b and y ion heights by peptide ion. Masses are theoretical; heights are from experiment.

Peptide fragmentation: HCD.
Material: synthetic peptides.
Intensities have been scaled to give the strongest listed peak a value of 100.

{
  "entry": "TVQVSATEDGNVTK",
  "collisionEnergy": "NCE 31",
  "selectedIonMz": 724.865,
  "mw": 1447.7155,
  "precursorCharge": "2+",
  "ions": [[147.113, 25, "y(1)"], [201.123, 78, "b(2)"], [248.160, 22, "y(2)"], [329.182, 100, "b(3)"], [347.229, 11, "y(3)"], [428.250, 21, "b(4)"], [432.209, 10, "y(8)++"], [461.272, 12, "y(4)"], [518.293, 25, "y(5)"], [633.320, 76, "y(6)"], [674.341, 3, "y(13)++"], [762.363, 20, "y(7)"], [863.411, 52, "y(8)"], [934.448, 38, "y(9)"], [1021.480, 85, "y(10)"], [1120.548, 40, "y(11)"], [1201.570, 1, "b(12)"], [1248.607, 30, "y(12)"]]
}

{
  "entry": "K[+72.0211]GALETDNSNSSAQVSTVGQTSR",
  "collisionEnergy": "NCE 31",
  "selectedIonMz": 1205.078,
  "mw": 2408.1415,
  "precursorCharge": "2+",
  "ions": [[175.119, 14, "y(1)"], [258.145, 10, "b(2)"], [262.151, 14, "y(2)"], [329.182, 69, "b(3)"], [363.199, 25, "y(3)"], [442.266, 21, "b(4)"], [491.257, 9, "y(4)"], [548.279, 100, "y(5)"], [571.309, 16, "b(5)"], [647.347, 28, "y(6)"], [654.331, 3, "y(13)++"], [672.356, 11, "b(6)"], [748.395, 29, "y(7)"], [787.383, 9, "b(7)"], [835.427, 88, "y(8)"], [901.426, 4, "b(8)"], [919.927, 1, "y(18)++"], [934.495, 42, "y(9)"], [988.458, 3, "b(9)"], [1040.991, 4, "y(20)++"], [1062.554, 31, "y(10)"], [1102.501, 7, "b(10)"], [1133.591, 16, "y(11)"], [1189.533, 10, "b(11)"], [1220.623, 12, "y(12)"], [1276.565, 2, "b(12)"], [1307.655, 13, "y(13)"], [1347.602, 11, "b(13)"], [1421.698, 10, "y(14)"], [1475.661, 3, "b(14)"], [1508.730, 17, "y(15)"], [1574.729, 9, "b(15)"], [1622.773, 20, "y(16)"], [1737.800, 6, "y(17)"], [1838.848, 9, "y(18)"], [1861.877, 3, "b(18)"], [1918.899, 1, "b(19)"], [1967.890, 8, "y(19)"]]
}

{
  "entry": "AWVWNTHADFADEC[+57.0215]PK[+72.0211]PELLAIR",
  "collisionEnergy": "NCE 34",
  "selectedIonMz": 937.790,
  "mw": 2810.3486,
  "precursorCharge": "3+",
  "ions": [[175.119, 14, "y(1)"], [258.124, 33, "b(2)"], [288.203, 4, "y(2)"], [357.192, 5, "b(3)"], [359.240, 7, "y(3)"], [406.255, 4, "y(7)++"], [472.324, 6, "y(4)"], [506.313, 2, "y(8)++"], [543.271, 2, "b(4)"], [554.840, 11, "y(9)++"], [585.408, 10, "y(5)"], [657.314, 1, "b(5)"], [714.451, 4, "y(6)"], [811.504, 100, "y(7)"], [895.421, 2, "b(7)"], [900.875, 5, "b(15)++"], [966.458, 4, "b(8)"], [1000.933, 2, "b(16)++"], [1011.620, 8, "y(8)"], [1081.485, 6, "b(9)"], [1108.672, 75, "y(9)"], [1228.553, 5, "b(10)"], [1299.591, 4, "b(11)"], [1414.617, 6, "b(12)"], [1543.660, 6, "b(13)"]]
}

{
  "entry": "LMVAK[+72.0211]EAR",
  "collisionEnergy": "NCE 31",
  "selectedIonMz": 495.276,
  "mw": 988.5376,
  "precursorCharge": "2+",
  "ions": [[175.119, 7, "y(1)"], [245.132, 40, "b(2)"], [246.156, 15, "y(2)"], [288.161, 1, "y(4)++"], [323.680, 4, "y(5)++"], [344.200, 5, "b(3)"], [373.214, 7, "y(6)++"], [375.199, 7, "y(3)"], [415.237, 1, "b(4)"], [438.734, 1, "y(7)++"], [575.315, 22, "y(4)"], [615.353, 1, "b(5)"], [646.352, 58, "y(5)"], [745.420, 100, "y(6)"], [876.461, 20, "y(7)"]]
}